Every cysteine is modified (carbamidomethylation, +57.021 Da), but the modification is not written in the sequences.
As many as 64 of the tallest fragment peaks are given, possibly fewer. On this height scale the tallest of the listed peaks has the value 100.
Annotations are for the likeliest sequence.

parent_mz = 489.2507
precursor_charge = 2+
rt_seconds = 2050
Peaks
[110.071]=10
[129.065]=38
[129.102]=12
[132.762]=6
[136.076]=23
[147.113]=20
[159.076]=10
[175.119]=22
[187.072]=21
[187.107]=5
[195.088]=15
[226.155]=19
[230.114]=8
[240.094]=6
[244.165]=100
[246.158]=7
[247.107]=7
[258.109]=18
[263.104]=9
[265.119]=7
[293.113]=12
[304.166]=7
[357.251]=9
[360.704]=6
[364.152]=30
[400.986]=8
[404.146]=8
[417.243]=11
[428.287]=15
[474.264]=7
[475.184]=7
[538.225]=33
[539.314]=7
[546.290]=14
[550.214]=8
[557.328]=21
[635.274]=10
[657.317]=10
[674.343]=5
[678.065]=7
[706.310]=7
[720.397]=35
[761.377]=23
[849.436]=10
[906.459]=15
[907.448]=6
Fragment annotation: 147.11 y1, 244.17 y2, 357.25 y3, 428.29 y4, 557.33 y5, 720.40 y6, 360.70 y6²⁺, 849.44 y7, 906.46 y8, 129.07 b2, 258.11 b3, 550.21 b5, 129.10 y1-H2O, 226.16 y2-H2O, 539.31 y5-H2O, 240.09 b3-H2O, 230.11 a3, 159.08 int(GE-CO), 187.07 int(GE), 265.12 int(EY-CO), 293.11 int(EY), 364.15 int(YEA), 136.08 Y immonium
Putative IDs: {"AGEYEALPK": 0.99}
PTMs: none
Molecular formula: C44H68N10O15
Error: +0.3 ppm
Matched intensity: 65%
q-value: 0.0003
From protein: Formimidoyltransferase-cyclodeaminase (FTCD, O95954)
Taxon: Homo sapiens
Measured neutral mass: 976.487 Da

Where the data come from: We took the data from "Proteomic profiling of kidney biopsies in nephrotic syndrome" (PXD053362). This one is from Homo sapiens. Kidney biopsies from children and adults with idiopathic nephrotic syndrome, classified as minimal change disease or focal segmental glomerulosclerosis across three age groups, were laser-microdissected into glomeruli and tubulointerstitium and analysed by label-free proteomics. The aim was to find proteomic patterns related to histological pattern and age. Conditions of this sample: material: laser-microdissected kidney biopsy tissue (FFPE); clinical group: idiopathic nephrotic syndrome. Proteolysis was carried out with trypsin. Precursors were fragmented using HCD; instrument: Orbitrap Exploris 480.